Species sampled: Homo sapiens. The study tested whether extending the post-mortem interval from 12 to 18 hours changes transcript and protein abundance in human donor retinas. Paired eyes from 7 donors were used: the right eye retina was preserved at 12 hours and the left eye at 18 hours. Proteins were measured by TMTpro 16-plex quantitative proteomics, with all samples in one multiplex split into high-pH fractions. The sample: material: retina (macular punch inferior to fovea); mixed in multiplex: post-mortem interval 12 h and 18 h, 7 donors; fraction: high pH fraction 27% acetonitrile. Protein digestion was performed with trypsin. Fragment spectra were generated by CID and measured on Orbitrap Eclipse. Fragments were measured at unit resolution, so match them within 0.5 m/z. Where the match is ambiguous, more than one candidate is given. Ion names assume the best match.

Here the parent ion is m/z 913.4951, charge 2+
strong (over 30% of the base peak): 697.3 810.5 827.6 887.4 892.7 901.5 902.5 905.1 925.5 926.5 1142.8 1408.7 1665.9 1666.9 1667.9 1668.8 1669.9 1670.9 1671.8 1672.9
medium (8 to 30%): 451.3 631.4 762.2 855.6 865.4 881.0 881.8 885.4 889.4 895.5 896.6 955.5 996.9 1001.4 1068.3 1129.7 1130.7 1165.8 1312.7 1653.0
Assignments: 451.3 -> y8^2, 697.3 -> b3, 810.5 -> b4, 901.5 -> y8, 902.5 -> y8 isotope, 925.5 -> b5, 926.5 -> b5 isotope, 1129.7 -> y10, 1312.7 -> b9, 1408.7 -> b10-17
Sequence: (+304.21)-NFMLDSNGELLIR
Estimated probability: 0.90
PTMs: a TMTpro tag on the N-terminus
Calculated mass: 1824.9729 Da
Cleavages seen: 4 of 12
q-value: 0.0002
Protein's organism: Homo sapiens
Order not shown by the fragments: N1-M3, S6-E9, L10-R13